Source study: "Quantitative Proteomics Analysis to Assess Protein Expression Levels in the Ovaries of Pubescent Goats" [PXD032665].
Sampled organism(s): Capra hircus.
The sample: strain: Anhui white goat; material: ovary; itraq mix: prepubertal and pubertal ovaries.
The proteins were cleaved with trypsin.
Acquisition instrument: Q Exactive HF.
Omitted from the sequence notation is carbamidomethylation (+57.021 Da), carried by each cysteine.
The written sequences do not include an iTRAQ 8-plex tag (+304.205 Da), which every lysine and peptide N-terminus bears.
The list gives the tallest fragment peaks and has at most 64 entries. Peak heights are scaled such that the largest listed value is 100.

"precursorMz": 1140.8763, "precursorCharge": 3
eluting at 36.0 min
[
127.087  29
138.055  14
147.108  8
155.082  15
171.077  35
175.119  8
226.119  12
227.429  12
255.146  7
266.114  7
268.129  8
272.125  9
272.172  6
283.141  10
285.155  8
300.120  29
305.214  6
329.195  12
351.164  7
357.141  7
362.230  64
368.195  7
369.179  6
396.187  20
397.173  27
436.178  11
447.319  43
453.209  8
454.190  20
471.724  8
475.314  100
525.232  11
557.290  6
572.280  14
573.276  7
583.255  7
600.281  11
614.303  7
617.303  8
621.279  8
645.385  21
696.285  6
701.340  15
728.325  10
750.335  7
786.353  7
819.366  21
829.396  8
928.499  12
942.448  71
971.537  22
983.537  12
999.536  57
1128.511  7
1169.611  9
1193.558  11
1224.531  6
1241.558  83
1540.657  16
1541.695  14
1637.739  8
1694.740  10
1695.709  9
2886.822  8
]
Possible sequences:
1. GLP[+15.9949]GP[+15.9949]P[+15.9949]GAP[+15.9949]GPQGFQGPP[+15.9949]GEP[+15.9949]GEP[+15.9949]GASGPMGPR	75%
2. something else	25%
Neutral mass: 3419.607 Da
Annotation: 175.119 y1 | 272.172 y2 | 329.195 y3 | 557.290 y5 | 614.303 y6 | 701.340 y7 | 829.396 y9 | 942.448 y10 | 471.724 y10++ | 1128.511 y12 | 1241.558 y13 | 621.279 y13++ | 1540.657 y16 | 1637.739 y17 | 819.366 y17++ | 1694.740 y18 | 362.230 b1 | 475.314 b2 | 645.385 b4 | 928.499 b7 | 999.536 b8 | 1169.611 b10 | 255.146 y2-NH3 | 1224.531 y13-NH3 | 447.319 a2 | 971.537 a8 | 127.087 int GP-CO | 155.082 int GP | 171.077 int P[+15.9949]G | 226.119 int PQ | 268.129 int P[+15.9949]GP | 283.141 int GPQ | 300.120 int P[+15.9949]GE | 357.141 int GEP[+15.9949]G | 396.187 int P[+15.9949]GPQ | 397.173 int P[+15.9949]GP[+15.9949]P[+15.9949] | 453.209 int P[+15.9949]GPQG | 454.190 int P[+15.9949]GP[+15.9949]P[+15.9949]G | 525.232 int P[+15.9949]GP[+15.9949]P[+15.9949]GA | 305.214 intact tag